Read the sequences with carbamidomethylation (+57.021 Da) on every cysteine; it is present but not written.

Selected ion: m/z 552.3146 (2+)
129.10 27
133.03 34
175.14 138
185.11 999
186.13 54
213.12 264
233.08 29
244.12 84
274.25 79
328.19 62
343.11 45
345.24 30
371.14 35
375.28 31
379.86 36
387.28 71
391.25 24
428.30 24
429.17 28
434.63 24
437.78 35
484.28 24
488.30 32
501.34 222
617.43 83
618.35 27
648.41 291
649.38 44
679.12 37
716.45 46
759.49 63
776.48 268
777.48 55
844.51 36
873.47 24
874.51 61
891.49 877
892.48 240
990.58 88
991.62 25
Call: LVDQFNLVR (0.99)
Calculated monoisotopic mass: 1102.6135 Da; Mass error: +1.0 ppm; Matched intensity: 83%; Bond coverage: 8 of 8; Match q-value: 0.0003; Neutral mass: 1102.615 Da
Peak annotations:
* 175.14 = y1
* 185.11 = a2
* 213.12 = b2
* 274.25 = y2
* 328.19 = b3
* 387.28 = y3
* 428.30 = a4
* 484.28 = y4-NH3
* 501.34 = y4
* 648.41 = y5
* 649.38 = y5 isotope
* 759.49 = y6-NH3
* 776.48 = y6
* 777.48 = y6 isotope
* 873.47 = y7-H2O
* 874.51 = y7-NH3
* 891.49 = y7
* 892.48 = y7 isotope
* 990.58 = y8
* 991.62 = y8 isotope

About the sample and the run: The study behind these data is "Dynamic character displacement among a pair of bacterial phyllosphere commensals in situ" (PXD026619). Organisms in this study: Rhizobium sp. Leaf68 and Sphingomonas sp. Leaf257. Cell pellets lysed in urea with sonication, reduced, alkylated, trypsin digested, C18 desalted; analysed by nanoUPLC on Orbitrap Fusion Tribrid, 3% ACN/0.1% FA resolubilization. The protein sample was treated with trypsin for digestion. MS2 spectra: HCD, acquired on Orbitrap Fusion. Fragment masses are of low resolution, good to about 0.5 m/z.